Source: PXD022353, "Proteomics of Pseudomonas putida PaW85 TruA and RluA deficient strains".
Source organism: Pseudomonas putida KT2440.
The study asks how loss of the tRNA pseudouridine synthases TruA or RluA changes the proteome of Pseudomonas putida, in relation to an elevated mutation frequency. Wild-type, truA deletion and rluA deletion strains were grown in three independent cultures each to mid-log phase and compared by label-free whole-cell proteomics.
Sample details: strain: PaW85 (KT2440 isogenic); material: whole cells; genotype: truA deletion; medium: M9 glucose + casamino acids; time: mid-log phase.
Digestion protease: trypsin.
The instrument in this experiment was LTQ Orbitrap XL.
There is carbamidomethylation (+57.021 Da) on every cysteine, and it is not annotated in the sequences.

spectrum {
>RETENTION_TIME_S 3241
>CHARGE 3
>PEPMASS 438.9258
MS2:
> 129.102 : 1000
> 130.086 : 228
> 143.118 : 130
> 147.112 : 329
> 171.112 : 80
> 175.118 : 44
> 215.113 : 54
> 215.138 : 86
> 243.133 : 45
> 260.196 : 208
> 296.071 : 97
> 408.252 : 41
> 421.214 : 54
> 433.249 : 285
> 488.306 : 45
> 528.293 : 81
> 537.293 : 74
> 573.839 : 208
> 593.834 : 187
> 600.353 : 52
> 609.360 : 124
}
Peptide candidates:
1) KLEEAGAKVELK [confident]
Modified residues: none
Elemental formula: C58H103N15O19
Theoretical neutral mass: 1313.7555 Da
Explained intensity: 76%
Backbone bonds with an ion: 6 of 11
Order not fixed by the main ion series: A5-K8, V9-E10
Peaks accounted for: y1-H2O+ 129.10; y1-NH3+ 130.09; y1+ 147.11; internal-LE-CO 215.14; internal-LE 243.13; y2+ 260.20; y8++ 408.25; p-NH3+++ 433.25; y4+ 488.31; b10++ 528.29; y10++ 537.29; y11++ 593.83